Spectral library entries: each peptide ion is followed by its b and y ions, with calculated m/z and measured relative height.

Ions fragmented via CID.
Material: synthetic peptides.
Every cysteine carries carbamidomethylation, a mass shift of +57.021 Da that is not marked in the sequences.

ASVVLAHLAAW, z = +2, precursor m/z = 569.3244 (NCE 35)
(933.552,999) (b10+)
(862.515,729) (b9+)
(276.134,320) (y2+)
(205.097,270) (y1+)
(541.334,100) (b6+)
(668.352,100) (y6+)
(781.436,90) (y7+)
(467.279,80) (b10++)
(470.297,80) (b5+)
(490.290,60) (y9++)
(791.477,60) (b8+)
(880.504,60) (y8+)
(431.761,50) (b9++)
(678.393,50) (b7+)
(460.255,40) (y4+)
(597.314,40) (y5+)
(258.145,30) (b3+)
(357.213,30) (b4+)
(440.756,20) (y8++)
(533.806,20) (y10++)
(347.171,10) (y3+)
(979.572,10) (y9+)

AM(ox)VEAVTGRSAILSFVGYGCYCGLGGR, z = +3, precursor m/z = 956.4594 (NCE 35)
(1290.108,999) (b24++)
(934.982,889) (b18++)
(1219.498,779) (y11+)
(999.414,739) (y9+)
(824.940,569) (b16++)
(1205.055,519) (b22++)
(1318.567,460) (y12+)
(853.451,380) (b17++)
(1162.477,340) (y10+)
(942.392,290) (y8+)
(619.298,250) (y6+)
(1125.040,250) (b21++)
(1043.508,220) (b20++)
(782.361,210) (y7+)
(459.267,170) (y5+)
(775.365,170) (b8+)
(925.440,150) (y17++)
(1126.041,150) (y21++)
(1233.566,140) (b23++)
(1202.620,120) (b12+)
(1315.704,120) (b13+)
(833.379,110) (y15++)
(610.253,90) (y11++)
(658.356,90) (b13++)
(659.787,90) (y12++)
(701.872,90) (b14++)
(601.814,80) (b12++)
(931.467,80) (b9+)
(1347.130,80) (b26++)
(289.162,70) (y3+)
(581.742,70) (y10++)
(733.321,60) (y13++)
(1549.804,60) (b15+)
(1648.873,60) (b16+)
(402.246,50) (y4+)
(776.837,50) (y14++)
(1075.517,50) (y20++)
(1089.536,50) (b11+)
(1325.149,50) (y25++)
(1402.736,50) (b14+)
(1465.635,50) (y13+)
(1552.667,50) (y14+)
(889.921,40) (y16++)
(718.344,30) (b7+)
(1211.094,30) (y23++)
(391.684,20) (y7++)
(447.191,20) (b4+)
(471.700,20) (y8++)
(509.753,20) (b10++)
(518.228,20) (b5+)
(545.271,20) (b11++)
(617.296,20) (b6+)
(1018.499,20) (b10+)
(1047.006,20) (y19++)
(1175.575,20) (y22++)
(1275.615,20) (y24++)
(1705.894,20) (b17+)
(466.237,10) (b9++)
(500.210,10) (y9++)
(963.493,10) (b19++)
(968.956,10) (y18++)
(1665.751,10) (y15+)
(1868.958,10) (b18+)

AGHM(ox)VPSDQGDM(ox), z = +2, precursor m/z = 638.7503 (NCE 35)
(765.272,999) (y7+)
(512.229,929) (b5+)
(811.340,270) (b8+)
(939.399,200) (b9+)
(466.160,190) (y4+)
(1111.447,150) (b11+)
(556.227,130) (b11++)
(581.187,110) (y5+)
(338.102,80) (y3+)
(413.160,70) (b4+)
(696.313,70) (b7+)
(996.420,60) (b10+)
(609.281,50) (b6+)
(281.080,40) (y2+)
(668.219,40) (y6+)
(864.340,40) (y8+)
(603.232,30) (y11++)
(266.125,20) (b3+)
(574.721,20) (y10++)
(498.714,10) (b10++)
(1011.376,10) (y9+)

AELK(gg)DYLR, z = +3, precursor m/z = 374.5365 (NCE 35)
(461.261,999) (y6++)
(404.719,220) (y5++)
(201.087,210) (b2+)
(278.658,190) (b4++)
(288.203,190) (y2+)
(566.293,180) (y4+)
(336.172,170) (b5++)
(451.266,120) (y3+)
(314.171,50) (b3+)
(417.703,50) (b6++)
(175.119,40) (y1+)
(226.137,30) (y3++)
(283.650,30) (y4++)
(525.783,30) (y7++)
(556.309,20) (b4+)
(671.336,10) (b5+)

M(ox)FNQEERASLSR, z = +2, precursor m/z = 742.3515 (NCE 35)
(689.405,999) (y6+)
(533.304,524) (y5+)
(818.448,524) (y7+)
(409.728,500) (y7++)
(595.300,400) (y10++)
(462.267,325) (y4+)
(666.255,325) (b5+)
(668.834,300) (y11++)
(1309.584,300) (b11+)
(538.278,225) (y9++)
(555.238,225) (b9++)
(1222.552,225) (b10+)
(345.206,200) (y6++)
(951.399,200) (b7+)
(295.111,175) (b2+)
(375.235,125) (y3+)
(537.213,125) (b4+)
(795.298,125) (b6+)
(1022.436,100) (b8+)
(1109.468,100) (b9+)
(262.151,75) (y2+)
(611.780,75) (b10++)
(655.296,75) (b11++)
(947.490,75) (y8+)
(409.154,50) (b3+)
(474.249,50) (y8++)

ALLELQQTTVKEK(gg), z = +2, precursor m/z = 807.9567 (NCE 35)
(518.293,999) (y3+)
(718.409,390) (y5+)
(819.457,380) (y6+)
(1354.758,370) (b12+)
(1075.574,300) (y8+)
(947.516,290) (y7+)
(617.362,270) (y4+)
(1188.658,240) (y9+)
(715.896,230) (y11++)
(1097.620,170) (b10+)
(261.156,160) (y1+)
(427.255,160) (b4+)
(540.339,150) (b5+)
(390.198,140) (y2+)
(668.398,140) (b6+)
(796.456,140) (b7+)
(897.504,140) (b8+)
(659.354,100) (y10++)
(1317.701,80) (y10+)
(538.291,60) (y8++)
(998.552,60) (b9+)
(298.213,40) (b3+)
(594.833,30) (y9++)
(677.882,30) (b12++)
(772.438,30) (y12++)
(1225.715,30) (b11+)
(1430.785,20) (y11+)
(613.361,10) (b11++)

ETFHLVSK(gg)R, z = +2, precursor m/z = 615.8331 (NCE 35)
(716.441,999) (y5+)
(504.289,929) (y3+)
(603.357,859) (y4+)
(427.254,699) (y6++)
(500.788,559) (y7++)
(628.309,270) (b5+)
(515.225,260) (b4+)
(853.500,260) (y6+)
(727.377,250) (b6+)
(551.312,230) (y8++)
(417.257,120) (y2+)
(814.409,40) (b7+)
(1000.569,40) (y7+)
(1056.547,40) (b8+)
(175.119,20) (y1+)
(528.777,20) (b8++)
(231.098,10) (b2+)
(314.658,10) (b5++)

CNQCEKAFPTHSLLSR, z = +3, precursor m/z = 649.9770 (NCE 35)
(455.759,999) (y8++)
(910.510,749) (y8+)
(628.859,724) (y11++)
(575.351,699) (y5+)
(529.293,524) (y9++)
(843.890,500) (b14++)
(773.396,425) (y13++)
(1038.413,400) (b8+)
(712.410,350) (y6+)
(618.760,325) (b10++)
(356.709,300) (y6++)
(446.176,300) (b7++)
(563.170,275) (b4+)
(837.425,275) (y14++)
(488.319,225) (y4+)
(519.710,225) (b8++)
(787.348,225) (b13++)
(813.458,200) (y7+)
(564.812,175) (y10++)
(891.345,175) (b7+)
(275.081,150) (b2+)
(403.139,150) (b3+)
(568.237,150) (b9++)
(375.235,125) (y3+)
(687.290,125) (b11++)
(692.213,125) (b5+)
(887.406,125) (b15++)
(1057.579,125) (y9+)
(262.151,100) (y2+)
(693.380,100) (y12++)
(730.806,100) (b12++)
(894.446,100) (y15++)
(407.233,75) (y7++)
(820.308,75) (b6+)
(244.663,50) (y4++)
(288.179,50) (y5++)
(410.657,50) (b6++)
(1128.616,50) (y10+)
(1236.514,50) (b10+)

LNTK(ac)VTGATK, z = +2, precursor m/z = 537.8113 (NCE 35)
(847.488,999) (y8+)
(477.267,470) (y5+)
(228.134,340) (b2+)
(746.441,330) (y7+)
(576.335,270) (y6+)
(598.356,250) (b5+)
(376.219,240) (y4+)
(329.182,210) (b3+)
(499.287,190) (b4+)
(699.404,190) (b6+)
(481.269,180) (y9++)
(827.462,160) (b8+)
(424.248,150) (y8++)
(928.510,120) (b9+)
(248.160,110) (y2+)
(756.425,80) (b7+)
(319.198,70) (y3+)
(464.759,50) (b9++)
(299.682,30) (b5++)
(414.235,30) (b8++)
(373.724,20) (y7++)
(350.205,10) (b6++)
(378.716,10) (b7++)

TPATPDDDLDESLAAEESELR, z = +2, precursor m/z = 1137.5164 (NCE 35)
(1903.840,999) (y17+)
(952.424,969) (y17++)
(904.437,759) (y8+)
(833.400,699) (y7+)
(1002.948,619) (y18++)
(1233.596,579) (y11+)
(1104.553,500) (y10+)
(762.363,470) (y6+)
(1348.623,390) (y12+)
(1461.707,320) (y13+)
(1041.437,290) (b10+)
(633.320,280) (y5+)
(1017.521,280) (y9+)
(1576.734,270) (y14+)
(1086.993,200) (y20++)
(504.278,180) (y4+)
(371.193,160) (b4+)
(1691.761,160) (y15+)
(1806.788,140) (y16+)
(813.326,110) (b8+)
(903.897,110) (y16++)
(698.299,100) (b7+)
(1441.633,100) (b14+)
(1370.596,90) (b13+)
(1038.466,80) (y19++)
(926.410,70) (b9+)
(1512.670,70) (b15+)
(1641.713,70) (b16+)
(583.272,60) (b6+)
(1170.480,60) (b11+)
(1770.755,50) (b17+)
(1257.512,30) (b12+)
(1986.830,30) (b19+)
(417.246,20) (y3+)
(552.780,20) (y10++)
(788.870,20) (y14++)
(731.357,10) (y13++)

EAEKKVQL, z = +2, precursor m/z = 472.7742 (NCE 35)
(407.227,999) (b7++)
(372.734,500) (y6++)
(615.419,421) (y5+)
(744.461,406) (y6+)
(201.087,328) (b2+)
(408.253,265) (y7++)
(685.388,219) (b6+)
(487.324,187) (y4+)
(260.160,94) (y2+)
(308.213,94) (y5++)
(330.130,78) (b3+)
(359.229,78) (y3+)
(586.320,78) (b5+)
(813.446,78) (b7+)
(343.198,31) (b6++)
(458.225,31) (b4+)
(244.166,16) (y4++)

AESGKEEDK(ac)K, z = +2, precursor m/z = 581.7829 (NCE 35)
(317.218,999) (y2+)
(846.348,759) (b8+)
(481.743,480) (y8++)
(690.330,110) (y5+)
(962.479,90) (y8+)
(1016.453,80) (b9+)
(546.264,70) (y9++)
(473.235,60) (b5+)
(432.245,50) (y3+)
(561.288,50) (y4+)
(875.447,50) (y7+)
(731.321,40) (b7+)
(201.087,20) (b2+)
(409.716,20) (y6++)
(438.227,20) (y7++)
(602.278,20) (b6+)
(818.425,20) (y6+)